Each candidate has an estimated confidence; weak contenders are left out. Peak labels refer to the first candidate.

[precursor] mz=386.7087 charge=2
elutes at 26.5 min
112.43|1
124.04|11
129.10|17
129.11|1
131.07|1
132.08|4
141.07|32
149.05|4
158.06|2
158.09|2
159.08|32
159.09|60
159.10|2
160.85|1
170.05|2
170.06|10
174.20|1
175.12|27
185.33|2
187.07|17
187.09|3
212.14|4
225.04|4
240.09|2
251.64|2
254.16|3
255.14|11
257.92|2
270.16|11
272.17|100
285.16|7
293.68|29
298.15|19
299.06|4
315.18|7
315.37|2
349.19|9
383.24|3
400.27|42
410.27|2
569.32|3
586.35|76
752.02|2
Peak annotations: 272.17 y2+, 586.35 y4+, 159.09 immonium W, 400.27 y3+, 159.08 a2+, 293.68 y4++, 175.12 y1+, 187.07 b2+, 255.14 y2-NH3+, 349.19 y5-H2O++, 315.18 internal-WK, 285.16 y4-NH3++, 254.16 y2-H2O+, 383.24 y3-NH3+, 569.32 y4-NH3+, 158.09 y1-NH3+
Peptide: GEWKPR (0.95)
PTMs: none
Calculated monoisotopic mass: 771.4028 Da
Error: +0.1 ppm
Intensity explained: 74%
Cleavages seen: 4 of 5
From protein: Calreticulin (CALR, P27797)
Organism: Homo sapiens
Observed mass: 771.403 Da
Order taken from the database: G1-E2

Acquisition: The sample was sourced from Homo sapiens. The peptides come from proteins digested with trypsin. Peptides were fragmented with HCD.